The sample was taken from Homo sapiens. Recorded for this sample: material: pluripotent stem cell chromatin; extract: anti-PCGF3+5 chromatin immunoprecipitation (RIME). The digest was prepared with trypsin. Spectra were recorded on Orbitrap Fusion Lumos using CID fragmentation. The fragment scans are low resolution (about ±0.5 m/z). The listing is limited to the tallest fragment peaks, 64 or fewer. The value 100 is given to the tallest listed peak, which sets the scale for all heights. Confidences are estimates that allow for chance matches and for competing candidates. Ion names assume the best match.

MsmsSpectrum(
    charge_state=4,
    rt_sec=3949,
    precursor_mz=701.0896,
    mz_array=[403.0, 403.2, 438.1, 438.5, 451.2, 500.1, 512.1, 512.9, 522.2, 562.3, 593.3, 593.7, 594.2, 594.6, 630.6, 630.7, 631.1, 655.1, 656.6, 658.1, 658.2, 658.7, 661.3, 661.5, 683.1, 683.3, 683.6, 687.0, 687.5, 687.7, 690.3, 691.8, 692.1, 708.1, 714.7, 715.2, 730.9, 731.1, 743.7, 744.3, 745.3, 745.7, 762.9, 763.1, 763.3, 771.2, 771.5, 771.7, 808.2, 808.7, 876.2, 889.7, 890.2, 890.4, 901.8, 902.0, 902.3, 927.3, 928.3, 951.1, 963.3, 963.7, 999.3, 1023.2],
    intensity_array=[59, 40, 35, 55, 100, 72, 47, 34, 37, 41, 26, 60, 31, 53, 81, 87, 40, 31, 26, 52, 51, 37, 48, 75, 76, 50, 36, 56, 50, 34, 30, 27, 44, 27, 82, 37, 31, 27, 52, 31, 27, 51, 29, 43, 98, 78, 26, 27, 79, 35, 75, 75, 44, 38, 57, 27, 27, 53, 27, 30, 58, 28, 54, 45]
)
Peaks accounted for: 630.7 y10++, 687.5 y11++ +L, 744.3 y12++ +I, 808.7 y13++ +E, 890.2 y14++ +Y, 963.7 y15++ +F, 562.3 b2 +[+304.2071]-EQ, 690.3 b3 +Q, 771.7 b10++, 902.0 b12++ +NM[+15.9949], 999.3 y16++ or y8
Top candidate: [+304.2071]-EQQN[+0.9840]AFYEILNM[+15.9949]PNLNEEQR (confidence 0.25); else [+304.2071]-EQQ[+0.9840]NAFYEILNM[+15.9949]PNLNEEQR (confidence 0.05)
Too few site-determining ions to place the modification firmly.
Observed mass: 2800.329 Da